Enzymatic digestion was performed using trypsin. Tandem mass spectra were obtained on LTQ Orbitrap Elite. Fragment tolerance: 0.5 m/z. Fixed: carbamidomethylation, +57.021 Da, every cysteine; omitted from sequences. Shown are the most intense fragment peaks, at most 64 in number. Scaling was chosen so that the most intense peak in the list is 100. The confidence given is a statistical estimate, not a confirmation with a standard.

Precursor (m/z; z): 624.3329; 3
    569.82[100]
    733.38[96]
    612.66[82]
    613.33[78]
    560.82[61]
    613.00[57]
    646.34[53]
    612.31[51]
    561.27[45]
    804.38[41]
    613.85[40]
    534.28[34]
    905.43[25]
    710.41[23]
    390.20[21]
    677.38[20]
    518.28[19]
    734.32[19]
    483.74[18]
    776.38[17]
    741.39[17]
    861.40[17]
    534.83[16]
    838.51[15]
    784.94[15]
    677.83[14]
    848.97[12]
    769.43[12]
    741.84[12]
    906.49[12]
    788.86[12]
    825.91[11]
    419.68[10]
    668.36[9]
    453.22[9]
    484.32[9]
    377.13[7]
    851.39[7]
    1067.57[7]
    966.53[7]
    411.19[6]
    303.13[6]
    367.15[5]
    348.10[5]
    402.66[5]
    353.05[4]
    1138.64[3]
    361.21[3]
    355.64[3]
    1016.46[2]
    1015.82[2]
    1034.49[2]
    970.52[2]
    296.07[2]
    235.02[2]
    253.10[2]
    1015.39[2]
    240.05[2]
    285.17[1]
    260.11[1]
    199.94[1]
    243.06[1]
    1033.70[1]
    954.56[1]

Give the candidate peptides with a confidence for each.
LRQQLAQQTASGAQSQR, probability 99%

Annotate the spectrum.
  303.13 y2
  355.64 b6 2+
  367.15 y7 2+
  390.20 y3
  402.66 y8 2+
  419.68 b7 2+
  453.22 y9 2+
  483.74 b8 2+
  518.28 y4
  534.28 b9 2+
  560.82 b10-H2O 2+
  569.82 b10 2+
  613.33 b11 2+
  646.34 y6
  668.36 b13-H2O 2+
  677.38 b13 2+
  710.41 b6
  733.38 y7
  734.32 y7 13C
  741.39 b14 2+
  776.38 b15-NH3 2+ or b15-H2O 2+
  784.94 b15 2+
  804.38 y8
  838.51 b7
  848.97 b16 2+
  905.43 y9
  906.49 y9 13C
  966.53 b8
  1016.46 y10-NH3
  1067.57 b9
  1138.64 b10

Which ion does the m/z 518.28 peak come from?
m/z 518.28 is labelled y4, which refers to the last 4 residues (QSQR), charge 1+.

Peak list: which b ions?
b6, b7, b8, b9, b10, b11, b13, b14, b15 and b16.

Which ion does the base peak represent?
m/z: 569.82 | Ion: b10 2+ | Description: the first 10 residues (LRQQLAQQTA), charge 2+